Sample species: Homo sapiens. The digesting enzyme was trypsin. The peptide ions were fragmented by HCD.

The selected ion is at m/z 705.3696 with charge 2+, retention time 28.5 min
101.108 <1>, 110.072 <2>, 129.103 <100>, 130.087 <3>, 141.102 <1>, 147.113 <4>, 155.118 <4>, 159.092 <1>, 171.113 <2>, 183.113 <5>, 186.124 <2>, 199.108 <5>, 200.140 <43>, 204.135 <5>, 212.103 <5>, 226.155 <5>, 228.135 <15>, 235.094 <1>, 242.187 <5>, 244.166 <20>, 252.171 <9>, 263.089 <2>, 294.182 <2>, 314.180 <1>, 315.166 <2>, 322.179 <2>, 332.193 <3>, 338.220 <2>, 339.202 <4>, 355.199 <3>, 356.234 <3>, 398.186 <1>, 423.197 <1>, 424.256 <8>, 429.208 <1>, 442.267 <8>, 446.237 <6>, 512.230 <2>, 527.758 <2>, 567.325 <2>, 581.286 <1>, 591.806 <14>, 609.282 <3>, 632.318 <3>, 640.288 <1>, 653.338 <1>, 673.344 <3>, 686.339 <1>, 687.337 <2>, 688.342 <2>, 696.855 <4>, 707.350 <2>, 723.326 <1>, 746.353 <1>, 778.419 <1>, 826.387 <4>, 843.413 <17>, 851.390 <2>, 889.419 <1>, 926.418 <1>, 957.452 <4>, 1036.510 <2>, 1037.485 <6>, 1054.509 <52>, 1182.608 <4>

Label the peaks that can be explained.
101.11 is imm(K) | 129.10 is y1-H2O | 130.09 is y1-NH3 | 147.11 is y1 | 159.09 is imm(W) | 186.12 is y2-H2O | 200.14 is a2 | 204.14 is y2 | 212.10 is internal PN | 226.16 is internal KP | 228.14 is b2 | 242.19 is internal LK | 314.18 is y3-H2O | 315.17 is y3-NH3 | 332.19 is y3 | 338.22 is b3-H2O | 339.20 is b3-NH3 | 356.23 is b3 | 398.19 is internal PNW | 423.20 is internal PNPN | 429.21 is y4-NH3 | 446.24 is y4 | 512.23 is internal NPNW | 527.76 is y9++ | 567.33 is b5 | 591.81 is y10++ | 609.28 is internal PNPNW | 632.32 is y5 | 640.29 is internal PNWNQ | 696.86 is parent-NH3++ | 723.33 is internal PNPNWN | 746.35 is y6 | 778.42 is b7 | 826.39 is y7-NH3 | 843.41 is y7 | 957.45 is y8 | 1037.49 is y9-NH3 | 1054.51 is y9 | 1182.61 is y10

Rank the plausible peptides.
NLKPNPNWNQGK, almost certain